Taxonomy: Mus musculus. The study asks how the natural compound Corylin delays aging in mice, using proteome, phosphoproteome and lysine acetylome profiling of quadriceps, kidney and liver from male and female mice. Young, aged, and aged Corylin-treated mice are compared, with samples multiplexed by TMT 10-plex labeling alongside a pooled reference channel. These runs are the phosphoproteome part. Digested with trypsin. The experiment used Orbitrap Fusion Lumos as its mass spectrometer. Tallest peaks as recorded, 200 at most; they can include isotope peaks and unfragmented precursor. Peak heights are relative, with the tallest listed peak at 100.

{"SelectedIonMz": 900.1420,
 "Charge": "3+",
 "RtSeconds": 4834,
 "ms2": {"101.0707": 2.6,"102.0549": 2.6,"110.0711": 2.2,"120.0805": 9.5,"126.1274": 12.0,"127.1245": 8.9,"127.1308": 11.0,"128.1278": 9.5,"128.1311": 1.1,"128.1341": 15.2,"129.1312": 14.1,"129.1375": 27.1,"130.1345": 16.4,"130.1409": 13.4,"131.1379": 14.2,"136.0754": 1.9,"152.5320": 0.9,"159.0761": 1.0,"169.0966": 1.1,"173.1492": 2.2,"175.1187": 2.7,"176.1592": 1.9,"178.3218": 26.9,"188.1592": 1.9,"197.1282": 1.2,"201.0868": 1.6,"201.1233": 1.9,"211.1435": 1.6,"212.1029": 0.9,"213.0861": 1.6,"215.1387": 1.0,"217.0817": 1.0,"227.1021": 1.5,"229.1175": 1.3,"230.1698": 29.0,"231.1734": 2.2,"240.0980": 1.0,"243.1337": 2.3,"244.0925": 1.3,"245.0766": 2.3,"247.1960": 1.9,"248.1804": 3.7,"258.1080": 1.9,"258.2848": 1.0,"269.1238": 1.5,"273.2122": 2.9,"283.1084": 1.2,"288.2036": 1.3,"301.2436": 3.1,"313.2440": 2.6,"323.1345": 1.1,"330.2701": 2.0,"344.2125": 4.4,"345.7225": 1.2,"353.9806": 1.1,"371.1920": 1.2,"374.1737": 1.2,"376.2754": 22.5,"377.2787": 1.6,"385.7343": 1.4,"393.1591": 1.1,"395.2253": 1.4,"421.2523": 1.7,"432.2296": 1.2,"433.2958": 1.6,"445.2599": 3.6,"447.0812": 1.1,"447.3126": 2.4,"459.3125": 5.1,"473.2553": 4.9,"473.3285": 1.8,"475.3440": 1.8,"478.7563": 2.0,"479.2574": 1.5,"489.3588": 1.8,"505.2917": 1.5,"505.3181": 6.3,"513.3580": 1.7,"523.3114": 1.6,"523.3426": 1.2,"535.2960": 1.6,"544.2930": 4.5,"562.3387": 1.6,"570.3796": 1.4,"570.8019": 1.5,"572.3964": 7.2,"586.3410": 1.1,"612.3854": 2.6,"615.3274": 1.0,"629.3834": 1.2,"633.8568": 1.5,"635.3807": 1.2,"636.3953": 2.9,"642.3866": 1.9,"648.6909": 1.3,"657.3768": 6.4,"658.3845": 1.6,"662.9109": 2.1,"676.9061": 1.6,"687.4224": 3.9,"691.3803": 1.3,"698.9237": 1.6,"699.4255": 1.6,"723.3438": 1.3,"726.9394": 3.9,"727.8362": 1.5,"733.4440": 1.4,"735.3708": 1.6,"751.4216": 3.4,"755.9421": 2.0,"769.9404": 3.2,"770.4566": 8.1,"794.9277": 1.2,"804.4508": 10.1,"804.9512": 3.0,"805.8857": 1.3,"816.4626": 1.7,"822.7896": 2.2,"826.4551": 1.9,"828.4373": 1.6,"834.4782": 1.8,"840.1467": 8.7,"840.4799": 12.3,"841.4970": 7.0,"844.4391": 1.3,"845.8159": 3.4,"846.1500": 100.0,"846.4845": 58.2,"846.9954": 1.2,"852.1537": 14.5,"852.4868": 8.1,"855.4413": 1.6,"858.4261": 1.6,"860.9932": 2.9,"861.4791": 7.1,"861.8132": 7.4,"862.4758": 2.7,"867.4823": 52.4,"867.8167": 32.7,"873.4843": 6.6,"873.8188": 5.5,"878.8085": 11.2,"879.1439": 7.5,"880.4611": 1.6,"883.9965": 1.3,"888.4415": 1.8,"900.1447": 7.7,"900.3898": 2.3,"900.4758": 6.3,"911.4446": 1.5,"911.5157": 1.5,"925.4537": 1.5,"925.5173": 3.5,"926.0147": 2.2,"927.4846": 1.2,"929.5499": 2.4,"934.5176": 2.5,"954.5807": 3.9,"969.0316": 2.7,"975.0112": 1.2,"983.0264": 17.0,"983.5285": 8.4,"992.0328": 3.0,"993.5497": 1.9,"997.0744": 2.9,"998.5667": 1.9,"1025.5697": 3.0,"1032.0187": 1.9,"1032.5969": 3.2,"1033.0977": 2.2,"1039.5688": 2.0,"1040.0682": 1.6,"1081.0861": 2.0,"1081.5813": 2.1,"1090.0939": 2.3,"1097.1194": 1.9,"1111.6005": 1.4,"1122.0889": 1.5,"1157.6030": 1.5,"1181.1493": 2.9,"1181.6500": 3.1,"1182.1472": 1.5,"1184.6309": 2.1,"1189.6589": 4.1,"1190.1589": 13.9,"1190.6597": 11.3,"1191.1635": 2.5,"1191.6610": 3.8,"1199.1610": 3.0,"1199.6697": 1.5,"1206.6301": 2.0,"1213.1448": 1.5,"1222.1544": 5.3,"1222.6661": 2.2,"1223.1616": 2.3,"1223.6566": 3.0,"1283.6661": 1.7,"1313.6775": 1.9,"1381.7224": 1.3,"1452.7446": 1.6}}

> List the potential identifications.
[TMT6plex]-NEALIALLREGES[Phospho]LEDLM[Oxidation]K[TMT6plex]
Certainty: very strong, 99%
Also possible: none

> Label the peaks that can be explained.
- E immonium, 102.05
- reporter, 126.13
- reporter, 127.12
- reporter, 127.13
- reporter, 128.13
- reporter, 128.13
- reporter, 128.13
- reporter, 129.13
- reporter, 129.14
- reporter, 130.13
- reporter, 130.14
- reporter, 131.14
- tag ion, 230.17
- tag ion isotope, 231.17
- b1, 344.21
- y1, 376.28
- y1 isotope, 377.28
- a2, 445.26
- y2-CH4SO, 459.31
- b2, 473.26
- y2, 523.31
- b3, 544.29
- y3-CH4SO, 572.40
- b9^2+, 612.39
- a4, 629.38
- y3, 636.40
- b4, 657.38
- b4 isotope, 658.38
- b10^2+, 676.91
- y4-CH4SO, 687.42
- y4, 751.42
- b12^2+, 769.94
- b5, 770.46
- b13-H3PO4^2+, 804.45
- b13-H3PO4^2+ isotope, 804.95
- y5-CH4SO, 816.46
- b6, 841.50
- b13-H2O^2+, 844.44
- b14-H3PO4^2+, 860.99
- precursor-H3PO4^3+, 867.48
- precursor-H3PO4^3+ isotope, 867.82
- precursor-CH4SO^3+, 878.81
- precursor-CH4SO^3+ isotope, 879.14
- y5, 880.46
- precursor^3+, 900.14
- precursor^3+ isotope, 900.48
- b15-H3PO4^2+, 925.52
- b15-H3PO4^2+ isotope, 926.01
- y6-CH4SO, 929.55
- b7, 954.58
- b16-H3PO4^2+, 983.03
- b16-H3PO4^2+ isotope, 983.53
- y6, 993.55
- b16^2+, 1032.02
- b17-H3PO4^2+, 1039.57
- b17-H3PO4^2+ isotope, 1040.07

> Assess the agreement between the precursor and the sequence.
Computed m/z 900.1428, giving -0.9 ppm error.

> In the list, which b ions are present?
b1, b2, b3, b4, b5, b6, b7, b9, b10, b12 and b16.

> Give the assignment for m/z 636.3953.
It is y3 at m/z 636.3953: the last 3 residues (LMK), charge 1+.

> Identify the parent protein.
Plastin-2 (Lcp1, Q61233), residues 245 to 263.